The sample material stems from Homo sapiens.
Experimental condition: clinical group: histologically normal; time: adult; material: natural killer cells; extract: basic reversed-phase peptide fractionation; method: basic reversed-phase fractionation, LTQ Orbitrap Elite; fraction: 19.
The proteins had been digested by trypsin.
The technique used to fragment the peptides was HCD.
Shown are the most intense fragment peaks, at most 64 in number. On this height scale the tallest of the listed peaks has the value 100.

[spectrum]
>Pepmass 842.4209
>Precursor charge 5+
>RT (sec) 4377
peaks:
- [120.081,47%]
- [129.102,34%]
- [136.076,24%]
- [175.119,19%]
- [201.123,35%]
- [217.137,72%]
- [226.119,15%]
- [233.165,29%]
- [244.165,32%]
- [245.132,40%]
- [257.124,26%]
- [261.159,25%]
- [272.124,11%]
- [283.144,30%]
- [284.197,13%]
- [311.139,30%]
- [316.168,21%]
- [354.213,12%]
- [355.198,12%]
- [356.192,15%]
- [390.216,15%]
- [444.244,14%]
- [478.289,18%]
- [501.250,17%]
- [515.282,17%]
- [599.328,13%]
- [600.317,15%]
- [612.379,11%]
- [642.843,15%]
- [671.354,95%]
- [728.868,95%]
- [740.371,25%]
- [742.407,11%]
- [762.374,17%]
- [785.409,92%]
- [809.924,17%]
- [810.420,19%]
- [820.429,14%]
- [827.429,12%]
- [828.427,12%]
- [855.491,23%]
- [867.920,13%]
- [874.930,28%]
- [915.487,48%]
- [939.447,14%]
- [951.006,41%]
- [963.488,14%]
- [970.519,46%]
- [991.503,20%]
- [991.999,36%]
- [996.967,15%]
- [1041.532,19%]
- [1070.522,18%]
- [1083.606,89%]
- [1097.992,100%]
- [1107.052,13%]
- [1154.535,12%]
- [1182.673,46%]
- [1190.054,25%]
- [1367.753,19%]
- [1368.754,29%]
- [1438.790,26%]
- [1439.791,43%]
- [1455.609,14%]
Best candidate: (pyro)-QQPQKFPEALRGC(cam)PQEDSDIAFLIDGSGSIIPHDFRR 0.90
Mods: cyclisation to pyroglutamate on the N-terminus and carbamidomethylation on C13
Molecular formula: C185H283N53O58S
Monoisotopic mass: 4207.0545 Da
Share of listed intensity explained: 41%
Order not shown by the fragments: Q1-F6, P7-C13, P14-Q15, S18-D19, F22-L23, G28-I31, P32-D34, F35-R36
Fragment matches: 175.119 y1+ | 478.289 y3+ | 827.429 y6+ | 599.328 y10++ | 642.843 y11++ | 671.354 y12++ | 728.868 y13++ | 785.409 y14++ | 915.487 y16++ | 951.006 y17++ | 740.371 b6+ | 762.374 b13++ | 874.930 b15++ | 939.447 b16++ | 996.967 b17++ | 1097.992 b19++ | 1154.535 b20++ | 1190.054 b21++ | 354.213 internal PQK | 120.081 imm(F) | 828.427 y6+ isotope